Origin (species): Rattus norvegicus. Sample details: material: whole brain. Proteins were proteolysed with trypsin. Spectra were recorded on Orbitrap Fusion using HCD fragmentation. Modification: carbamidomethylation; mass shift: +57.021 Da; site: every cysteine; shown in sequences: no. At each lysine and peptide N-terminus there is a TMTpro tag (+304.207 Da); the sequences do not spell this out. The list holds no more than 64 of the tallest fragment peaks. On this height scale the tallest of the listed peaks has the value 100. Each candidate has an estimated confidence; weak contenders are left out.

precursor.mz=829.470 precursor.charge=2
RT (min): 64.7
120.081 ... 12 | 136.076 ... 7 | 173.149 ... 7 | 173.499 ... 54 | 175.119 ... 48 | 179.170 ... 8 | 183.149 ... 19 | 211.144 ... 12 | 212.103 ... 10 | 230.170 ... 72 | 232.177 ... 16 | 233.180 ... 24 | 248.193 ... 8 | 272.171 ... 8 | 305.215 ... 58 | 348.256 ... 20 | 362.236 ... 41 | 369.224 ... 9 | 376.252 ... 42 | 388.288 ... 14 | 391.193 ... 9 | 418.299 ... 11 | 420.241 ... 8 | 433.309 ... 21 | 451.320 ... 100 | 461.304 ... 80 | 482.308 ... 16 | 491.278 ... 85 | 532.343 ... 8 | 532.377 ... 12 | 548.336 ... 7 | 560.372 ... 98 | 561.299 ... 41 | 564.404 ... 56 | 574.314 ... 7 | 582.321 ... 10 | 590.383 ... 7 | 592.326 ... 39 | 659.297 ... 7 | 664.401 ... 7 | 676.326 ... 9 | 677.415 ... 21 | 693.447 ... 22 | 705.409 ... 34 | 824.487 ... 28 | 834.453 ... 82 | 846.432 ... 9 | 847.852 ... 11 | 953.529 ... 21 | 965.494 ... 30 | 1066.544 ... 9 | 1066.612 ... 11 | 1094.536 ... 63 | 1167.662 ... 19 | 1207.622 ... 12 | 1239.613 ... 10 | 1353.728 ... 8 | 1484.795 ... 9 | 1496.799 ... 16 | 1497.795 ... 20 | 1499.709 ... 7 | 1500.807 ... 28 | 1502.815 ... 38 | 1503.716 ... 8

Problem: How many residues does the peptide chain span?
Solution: It contains 9 residues.

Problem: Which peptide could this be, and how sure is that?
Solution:
1. ADTLEMELK (confidence 99%)

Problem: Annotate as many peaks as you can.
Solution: 451.320 is y1+ | 564.404 is y2+ | 693.447 is y3+ | 824.487 is y4+ | 953.529 is y5+ | 1066.612 is y6+ | 1167.662 is y7+ | 376.252 is b1+ | 491.278 is b2+ | 592.326 is b3+ | 705.409 is b4+ | 834.453 is b5+ | 965.494 is b6+ | 1094.536 is b7+ | 1207.622 is b8+ | 433.309 is y1-H2O+ | 574.314 is b3-H2O+ | 348.256 is a1+ | 677.415 is a4+ | 1066.544 is a7+ | 305.215 is intact tag